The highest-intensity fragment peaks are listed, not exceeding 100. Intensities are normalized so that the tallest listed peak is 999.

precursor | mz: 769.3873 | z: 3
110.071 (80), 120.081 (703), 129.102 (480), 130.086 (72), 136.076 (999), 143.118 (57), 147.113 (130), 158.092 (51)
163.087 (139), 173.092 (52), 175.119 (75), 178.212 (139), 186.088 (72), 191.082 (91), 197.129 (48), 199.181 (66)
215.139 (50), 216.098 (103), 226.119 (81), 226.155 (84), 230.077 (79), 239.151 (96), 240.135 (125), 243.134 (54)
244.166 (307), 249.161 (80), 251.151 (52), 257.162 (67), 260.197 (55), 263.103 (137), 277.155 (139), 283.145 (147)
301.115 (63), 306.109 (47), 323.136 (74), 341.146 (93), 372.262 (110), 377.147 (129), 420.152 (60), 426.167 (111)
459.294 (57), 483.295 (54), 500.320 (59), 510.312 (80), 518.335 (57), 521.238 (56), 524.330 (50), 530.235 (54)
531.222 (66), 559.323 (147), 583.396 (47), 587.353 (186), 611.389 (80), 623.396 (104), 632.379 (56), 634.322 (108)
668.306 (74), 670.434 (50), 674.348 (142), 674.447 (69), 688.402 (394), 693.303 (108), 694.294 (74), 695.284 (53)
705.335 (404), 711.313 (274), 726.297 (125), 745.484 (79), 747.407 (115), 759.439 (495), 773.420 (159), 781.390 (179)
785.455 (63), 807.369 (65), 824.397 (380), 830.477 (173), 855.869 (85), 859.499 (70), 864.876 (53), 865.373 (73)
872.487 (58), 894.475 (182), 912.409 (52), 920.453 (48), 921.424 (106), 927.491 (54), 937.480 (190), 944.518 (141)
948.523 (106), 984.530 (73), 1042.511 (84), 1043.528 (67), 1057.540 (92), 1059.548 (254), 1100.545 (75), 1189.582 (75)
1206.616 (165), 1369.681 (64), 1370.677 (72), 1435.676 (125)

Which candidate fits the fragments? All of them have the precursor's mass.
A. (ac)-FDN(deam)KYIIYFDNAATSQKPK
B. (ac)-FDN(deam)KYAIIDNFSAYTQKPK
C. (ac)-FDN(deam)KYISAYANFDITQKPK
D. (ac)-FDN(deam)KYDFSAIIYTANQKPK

A, peptide (ac)-FDN(deam)KYIIYFDNAATSQKPK.

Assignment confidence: 0.99
Peak annotations: immonium F at 120.081; y1-H2O at 129.102; y1-NH3 at 130.086; immonium Y at 136.076; y1 at 147.113; NA-CO internal at 158.092; AT internal at 173.092; NA internal at 186.088; SQ internal at 216.098; y2-H2O at 226.155; DN internal at 230.077; y2 at 244.166; YI-CO internal at 249.161; QK internal at 257.162; FD internal at 263.103; YI internal at 277.155; DNA internal at 301.115; y3 at 372.262; FDN internal at 377.147; YFD internal at 426.167; y4-NH3 at 483.295; y4 at 500.320; KYII internal at 518.335; y5 at 587.353; y6 at 688.402; y7 at 759.439; y8 at 830.477; b7-NH3 at 920.453; y9-NH3 at 927.491; b7 at 937.480; y9 at 944.518; y10-NH3 at 1042.511; y10-NH3 M+1 at 1043.528; y10 at 1059.548; b8 at 1100.545; y11-NH3 at 1189.582; y11 at 1206.616; y12 at 1369.681; y12 M+1 at 1370.677